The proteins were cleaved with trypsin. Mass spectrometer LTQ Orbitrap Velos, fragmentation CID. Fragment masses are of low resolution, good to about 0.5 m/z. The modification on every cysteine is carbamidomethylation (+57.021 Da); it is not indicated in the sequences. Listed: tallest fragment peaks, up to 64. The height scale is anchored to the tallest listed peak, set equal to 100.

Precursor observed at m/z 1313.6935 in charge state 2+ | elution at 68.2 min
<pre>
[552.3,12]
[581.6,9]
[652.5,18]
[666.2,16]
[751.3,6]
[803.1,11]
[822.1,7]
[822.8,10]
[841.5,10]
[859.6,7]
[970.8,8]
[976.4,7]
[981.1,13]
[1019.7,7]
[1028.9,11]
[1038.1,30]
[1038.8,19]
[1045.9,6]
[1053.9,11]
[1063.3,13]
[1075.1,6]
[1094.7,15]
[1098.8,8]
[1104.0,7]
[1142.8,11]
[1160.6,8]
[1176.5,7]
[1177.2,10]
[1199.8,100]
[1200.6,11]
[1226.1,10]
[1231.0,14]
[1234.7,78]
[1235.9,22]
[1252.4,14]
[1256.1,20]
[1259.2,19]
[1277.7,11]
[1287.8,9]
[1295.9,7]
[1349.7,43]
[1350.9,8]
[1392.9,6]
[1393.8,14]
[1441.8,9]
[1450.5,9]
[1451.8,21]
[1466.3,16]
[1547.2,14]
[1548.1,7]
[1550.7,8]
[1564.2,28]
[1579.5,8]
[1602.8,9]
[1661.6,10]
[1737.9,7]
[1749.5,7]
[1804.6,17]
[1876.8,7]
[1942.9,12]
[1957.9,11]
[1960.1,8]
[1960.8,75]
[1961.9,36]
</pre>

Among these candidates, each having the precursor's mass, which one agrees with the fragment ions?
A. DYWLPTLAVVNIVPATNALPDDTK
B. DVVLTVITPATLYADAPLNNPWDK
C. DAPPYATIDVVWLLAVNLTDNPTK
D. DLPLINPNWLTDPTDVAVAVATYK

D, which is DLPLINPNWLTDPTDVAVAVATYK. Series b and y, matched ions: 5 for A, 2 for B, 4 for C and 22 for D.

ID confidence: 0.99
Ion assignments:
552.3 → b(5)
652.5 → y(6)
666.2 → b(6)
751.3 → y(7)
859.6 → b(8)-H2O
981.1 → y(18)++
1038.1 → y(19)++
1063.3 → b(9)
1094.7 → y(20)++
1176.5 → b(10)
1199.8 → y(22)++
1234.7 → y(12)
1235.9 → y(12) iso1
1256.1 → y(23)++
1277.7 → b(11)
1349.7 → y(13)
1350.9 → y(13) iso1
1450.5 → y(14)
1942.9 → y(18)-H2O
1957.9 → b(18)-NH3
1960.8 → y(18)
1961.9 → y(18) iso1